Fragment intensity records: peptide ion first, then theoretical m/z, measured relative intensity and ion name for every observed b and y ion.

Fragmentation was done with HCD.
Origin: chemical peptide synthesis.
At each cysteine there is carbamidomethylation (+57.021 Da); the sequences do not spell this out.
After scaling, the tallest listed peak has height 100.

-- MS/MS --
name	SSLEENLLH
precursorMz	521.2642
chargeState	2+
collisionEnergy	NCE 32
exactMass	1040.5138
mass	Rel. Int.	label
156.077	100	y1
175.071	37	b2
269.161	46	y2
288.155	7	b3
382.245	11	y3
417.198	4	b4
434.232	9	y7 2+
496.288	23	y4
625.330	65	y5
660.284	2	b6
754.373	97	y6
867.457	34	y7
954.489	4	y8

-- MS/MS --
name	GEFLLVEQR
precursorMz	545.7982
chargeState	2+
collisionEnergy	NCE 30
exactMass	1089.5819
mass	Rel. Int.	label
175.119	10	y1
187.071	23	b2
303.178	17	y2
322.690	2	y5 2+
334.140	52	b3
432.220	30	y3
447.224	17	b4
452.766	3	y7 2+
531.289	69	y4
560.308	5	b5
644.373	100	y5
659.376	2	b6
757.457	38	y6
904.525	20	y7

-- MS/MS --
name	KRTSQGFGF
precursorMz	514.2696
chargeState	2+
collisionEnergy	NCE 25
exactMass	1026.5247
mass	Rel. Int.	label
166.086	40	y1
223.108	100	y2
403.219	100	b7 2+
431.730	80	b8 2+
601.342	20	b5
658.363	20	b6
805.432	60	b7
862.453	20	b8

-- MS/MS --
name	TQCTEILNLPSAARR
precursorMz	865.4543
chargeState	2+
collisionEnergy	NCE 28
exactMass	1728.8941
mass	Rel. Int.	label
175.119	100	y1
230.114	32	b2
390.144	30	b3
555.841	96	y10 2+
620.234	30	b5
620.362	19	y11 2+
657.379	59	y6
670.886	40	y12 2+
733.319	49	b6
750.901	51	y13 2+
770.463	22	y7
814.930	18	y14 2+
846.403	20	b7
884.506	41	y8
960.445	17	b8
997.590	30	y9
1073.530	36	b9
1110.674	21	y10
1555.790	44	b14

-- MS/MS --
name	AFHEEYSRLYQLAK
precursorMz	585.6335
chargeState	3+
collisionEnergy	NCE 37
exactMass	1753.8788
mass	Rel. Int.	label
147.113	100	y1
218.150	73	y2
219.113	12	b2
331.234	20	y3
356.172	54	b3
485.214	14	b4
510.730	30	b8 2+
567.272	46	b9 2+
571.322	12	y9 2+
614.257	5	b5
622.356	6	y5
635.843	27	y10 2+
648.804	34	b10 2+
700.364	67	y11 2+
712.833	42	b11 2+
735.440	6	y6
768.894	47	y12 2+
978.573	12	y8
1133.537	5	b9
1141.636	6	y9
1270.679	22	y10
1296.601	7	b10
1399.722	14	y11
1424.659	5	b11

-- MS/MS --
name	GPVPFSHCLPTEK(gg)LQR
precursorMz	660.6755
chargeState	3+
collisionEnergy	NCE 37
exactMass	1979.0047
mass	Rel. Int.	label
155.081	100	b2
175.119	26	y1
254.150	12	b3
303.178	4	y2
416.262	7	y3
493.275	8	y7 2+
658.399	20	y4
698.362	6	y10 2+
741.878	7	y11 2+
787.442	15	y5
863.938	22	y13 2+
888.490	14	y6
985.543	95	y7
1098.627	23	y8
1258.657	27	y9
1395.716	5	y10

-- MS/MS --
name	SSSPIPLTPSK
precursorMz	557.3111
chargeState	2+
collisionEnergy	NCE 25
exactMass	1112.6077
mass	Rel. Int.	label
147.113	1	y1
175.071	7	b2
262.103	4	b3
321.695	7	y6 2+
331.198	13	y3
359.156	5	b4
378.237	3	y7 2+
426.763	41	y8 2+
432.245	5	y4
470.279	45	y9 2+
472.240	10	b5
545.329	1	y5
642.382	100	y6
755.466	6	y7
783.425	2	b8
852.519	40	y8
939.551	10	y9

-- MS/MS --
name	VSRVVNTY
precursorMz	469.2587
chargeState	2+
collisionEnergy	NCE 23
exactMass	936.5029
mass	Rel. Int.	label
182.081	100	y1
187.108	5	b2
271.176	1	b5 2+
283.129	71	y2
328.198	7	b6 2+
343.209	7	b3
378.722	32	b7 2+
397.172	13	y3
442.277	15	b4
496.240	2	y4
541.346	77	b5
655.389	99	b6
751.410	6	y6
756.436	93	b7
838.442	13	y7

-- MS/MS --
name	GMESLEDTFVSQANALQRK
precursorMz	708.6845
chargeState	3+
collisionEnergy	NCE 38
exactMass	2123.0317
mass	Rel. Int.	label
147.113	3	y1
189.069	33	b2
303.214	9	y2
318.112	6	b3
405.144	3	b4
431.272	11	y3
508.286	11	y9 2+
544.357	11	y4
557.820	7	y10 2+
615.394	13	y5
631.354	5	y11 2+
681.878	7	y12 2+
729.437	25	y6
739.392	7	y13 2+
800.474	39	y7
803.913	5	y14 2+
860.455	1	y15 2+
903.971	3	y16 2+
928.532	24	y8
1015.564	100	y9
1114.633	40	y10
1261.701	17	y11
1362.749	6	y12
1477.776	5	y13

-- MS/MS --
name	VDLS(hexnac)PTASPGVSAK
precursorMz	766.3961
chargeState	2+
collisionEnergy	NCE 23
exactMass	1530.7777
mass	Rel. Int.	label
215.103	6	b2
305.182	7	y3
328.187	15	b3
457.751	36	y10 2+
558.325	18	y6
618.298	2	b4
645.357	12	y7
716.394	4	y8
817.441	4	y9
914.494	100	y10

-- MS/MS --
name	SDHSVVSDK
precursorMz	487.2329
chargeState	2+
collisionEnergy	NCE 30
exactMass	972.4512
mass	Rel. Int.	label
147.113	69	y1
203.066	6	b2
262.140	27	y2
313.151	5	b6 2+
340.125	32	b3
349.172	36	y3
386.203	100	y7 2+
427.157	20	b4
443.717	14	y8 2+
526.226	17	b5
547.309	22	y5
625.294	24	b6
634.341	52	y6
771.400	17	y7
827.353	6	b8

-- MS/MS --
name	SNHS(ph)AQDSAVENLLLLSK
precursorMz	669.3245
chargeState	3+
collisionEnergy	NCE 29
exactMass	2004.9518
mass	Rel. Int.	label
147.113	8	y1
234.145	31	y2
347.229	26	y3
410.635	3	b7 2+
454.151	15	b8 2+
460.313	32	y4
489.669	12	b9 2+
514.821	7	y9 2+
539.203	6	b10 2+
573.397	39	y5
577.177	5	b5
603.725	7	b11 2+
660.746	11	b12 2+
686.481	19	y6
705.235	7	b6
717.288	18	b13 2+
773.830	3	b14 2+
800.524	60	y7
820.262	8	b7
907.294	12	b8
929.567	100	y8
978.331	67	b9
1028.635	44	y9
1077.400	15	b10
1099.672	11	y10
1186.704	3	y11
1206.442	5	b11
1320.485	4	b12